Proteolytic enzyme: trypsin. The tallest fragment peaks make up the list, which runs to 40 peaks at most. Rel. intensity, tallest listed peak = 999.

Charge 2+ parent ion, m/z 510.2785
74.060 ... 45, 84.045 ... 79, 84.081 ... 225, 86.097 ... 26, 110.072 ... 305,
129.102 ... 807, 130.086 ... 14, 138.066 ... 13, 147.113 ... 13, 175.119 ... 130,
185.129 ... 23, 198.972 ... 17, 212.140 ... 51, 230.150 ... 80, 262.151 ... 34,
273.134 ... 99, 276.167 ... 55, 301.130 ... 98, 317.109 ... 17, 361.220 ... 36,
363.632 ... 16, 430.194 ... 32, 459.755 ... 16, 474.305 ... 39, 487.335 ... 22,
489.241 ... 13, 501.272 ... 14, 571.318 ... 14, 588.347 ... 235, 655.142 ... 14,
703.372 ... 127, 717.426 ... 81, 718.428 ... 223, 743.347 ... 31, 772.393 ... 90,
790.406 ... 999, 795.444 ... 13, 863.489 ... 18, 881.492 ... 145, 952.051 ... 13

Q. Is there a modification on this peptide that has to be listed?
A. The answer is no.

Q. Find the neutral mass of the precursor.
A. The calculation (m/z − 1.00728) × 2 returns 1018.542 Da.

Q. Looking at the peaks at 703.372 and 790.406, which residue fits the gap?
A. The gap comes to 87.034. The residue that fits is serine (S), residue mass 87.032.

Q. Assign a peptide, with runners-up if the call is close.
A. TKSDNLVSR
Match probability: 99%

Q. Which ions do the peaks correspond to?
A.
74.060 → a1
84.081 → immonium K-NH3
86.097 → immonium L/I
175.119 → y1
212.140 → b2-H2O
230.150 → b2
262.151 → y2
317.109 → SDN internal
361.220 → y3
430.194 → SDNL internal
459.755 → y8^2
474.305 → y4
501.272 → prec-H2O^2
571.318 → y5-NH3
588.347 → y5
703.372 → y6
772.393 → y7-H2O
790.406 → y7

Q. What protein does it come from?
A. ATP synthase subunit d, mitochondrial (G4LYX7), residues 33 to 41.

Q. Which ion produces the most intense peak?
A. m/z: 790.406 | Ion: y7 | Description: the last 7 residues (SDNLVSR), charge 1+